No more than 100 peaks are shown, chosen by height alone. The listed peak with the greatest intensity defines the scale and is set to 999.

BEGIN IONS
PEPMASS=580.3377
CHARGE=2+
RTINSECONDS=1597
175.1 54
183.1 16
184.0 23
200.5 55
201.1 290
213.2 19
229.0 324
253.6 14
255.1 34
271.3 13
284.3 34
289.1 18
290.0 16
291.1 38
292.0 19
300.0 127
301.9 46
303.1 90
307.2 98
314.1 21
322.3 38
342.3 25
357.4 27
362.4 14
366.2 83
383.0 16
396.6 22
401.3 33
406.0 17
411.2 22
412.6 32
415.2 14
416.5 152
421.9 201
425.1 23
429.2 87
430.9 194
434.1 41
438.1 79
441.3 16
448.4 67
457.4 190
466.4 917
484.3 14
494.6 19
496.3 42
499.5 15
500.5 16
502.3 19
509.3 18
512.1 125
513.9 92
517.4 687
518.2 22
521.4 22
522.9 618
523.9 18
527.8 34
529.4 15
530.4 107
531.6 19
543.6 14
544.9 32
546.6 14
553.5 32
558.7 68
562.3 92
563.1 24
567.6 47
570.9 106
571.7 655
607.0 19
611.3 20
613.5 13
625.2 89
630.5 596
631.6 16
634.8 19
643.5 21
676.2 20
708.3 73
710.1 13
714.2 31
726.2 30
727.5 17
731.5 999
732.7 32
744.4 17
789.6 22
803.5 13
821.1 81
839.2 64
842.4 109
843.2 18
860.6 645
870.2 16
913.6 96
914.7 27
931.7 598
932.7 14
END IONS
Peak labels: 175.1 (y1), 416.5 (y3), 517.4 (y4), 630.5 (y5), 731.5 (y6), 366.2 (y6²⁺), 860.6 (y7), 430.9 (y7²⁺), 931.7 (y8), 466.4 (y8²⁺), 522.9 (y9²⁺), 229.0 (b2), 429.2 (b4), 530.4 (b5), 643.5 (b6), 421.9 (y7-H2O²⁺), 913.6 (y8-H2O), 457.4 (y8-H2O²⁺), 513.9 (y9-H2O²⁺), 411.2 (b4-H2O), 201.1 (a2), 401.3 (a4), 571.7 (precursor-H2O²⁺), 631.6 (y5 isotope), 732.7 (y6 isotope), 932.7 (y8 isotope)
Ranked matches: {"DLAETITLKR": 0.99}
Formula: C50H90N14O17 | Mass error: +0.0 ppm | Bonds covered: 8 of 9 | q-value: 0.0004 | From protein: Glutamine synthetase (glnA_1, A0A136WDX0) | Position in protein: 597-606 | Protein's organism: Anaerotignum neopropionicum | Precursor neutral mass: 1158.661 Da | Stretches of unproven order: L8-K9

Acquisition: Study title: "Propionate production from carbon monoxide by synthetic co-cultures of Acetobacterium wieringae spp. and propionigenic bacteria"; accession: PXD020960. Species listed for the study: Acetobacterium wieringae and Anaerotignum neopropionicum DSM 3847. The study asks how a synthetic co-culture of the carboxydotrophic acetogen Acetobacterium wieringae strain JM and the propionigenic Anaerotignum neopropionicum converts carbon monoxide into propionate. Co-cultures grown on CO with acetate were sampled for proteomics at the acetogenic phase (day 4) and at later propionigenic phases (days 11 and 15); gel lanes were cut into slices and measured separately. The sample: strain: Acetobacterium wieringae strain JM + Anaerotignum neopropionicum DSM 3847; material: cell pellet; treatment: carbon monoxide with 20 mM acetate; medium: basal medium with 1 mM formate, 0.1 g/L yeast extract, 20 mM acetate, CO/N2/CO2 (50:30:20) headspace; time: day 15; extract: SDS lysate, in-gel trypsin digest; fraction: gel slice 1. The proteins were cleaved with trypsin. Peptides were fragmented with CID and the spectra were recorded on LTQ Orbitrap. Fragment m/z values are accurate only to about 0.5.